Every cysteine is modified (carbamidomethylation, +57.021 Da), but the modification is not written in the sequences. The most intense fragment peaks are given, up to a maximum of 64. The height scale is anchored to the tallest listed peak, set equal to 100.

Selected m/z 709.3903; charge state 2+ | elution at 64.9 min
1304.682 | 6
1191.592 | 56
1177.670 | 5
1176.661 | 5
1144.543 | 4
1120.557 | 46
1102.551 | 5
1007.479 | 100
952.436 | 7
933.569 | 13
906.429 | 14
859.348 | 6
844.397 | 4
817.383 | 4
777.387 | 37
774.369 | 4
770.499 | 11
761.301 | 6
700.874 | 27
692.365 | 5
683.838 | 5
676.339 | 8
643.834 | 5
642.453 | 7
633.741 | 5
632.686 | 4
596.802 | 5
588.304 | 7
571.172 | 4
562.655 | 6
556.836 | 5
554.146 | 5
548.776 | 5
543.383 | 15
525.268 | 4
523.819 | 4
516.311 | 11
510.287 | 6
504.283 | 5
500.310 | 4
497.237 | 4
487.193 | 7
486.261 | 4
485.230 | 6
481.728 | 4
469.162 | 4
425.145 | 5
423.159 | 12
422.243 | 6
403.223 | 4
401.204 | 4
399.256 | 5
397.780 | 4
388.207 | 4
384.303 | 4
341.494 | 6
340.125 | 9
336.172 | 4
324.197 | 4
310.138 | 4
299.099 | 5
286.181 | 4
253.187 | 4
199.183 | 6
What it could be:
* ILALTETCLVER	secure, 99%
Elemental formula: C61H108N16O20S
Theoretical neutral mass: 1416.7647 Da
Error: +1.0 ppm
Intensity explained: 53%
Backbone bonds with an ion: 9 of 11
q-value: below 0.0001
Organism: Bos taurus
Measured neutral mass: 1416.766 Da
Order not fixed by the main ion series: V10-R12
Ion assignments:
1007.48	y8
1191.59	y10
1120.56	y9
777.39	y6
700.87	parent-NH3^2+
906.43	y7
516.31	y4
676.34	y5
1304.68	y11
399.26	int LALT
1102.55	y9-H2O
643.83	y11-H2O^2+
403.22	y3

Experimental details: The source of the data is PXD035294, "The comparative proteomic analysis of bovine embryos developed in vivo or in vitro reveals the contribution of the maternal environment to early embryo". The sample under study is from Bos taurus. The study compares the proteome of bovine embryos developed in vivo (recovered from superovulated, inseminated donors) with embryos produced in vitro, to assess the maternal contribution to early development. Pools of 4 grade-1 embryos at five stages (4-6 cell, 8-12 cell, morula, compact morula, blastocyst) were analysed by label-free quantitative nanoLC-MS/MS, with 3-4 pools per origin and stage. Sample details: material: pool of 4 embryos; time: 8-12 cell stage. Enzymatic digestion was performed using trypsin. The peptides were measured on timsTOF.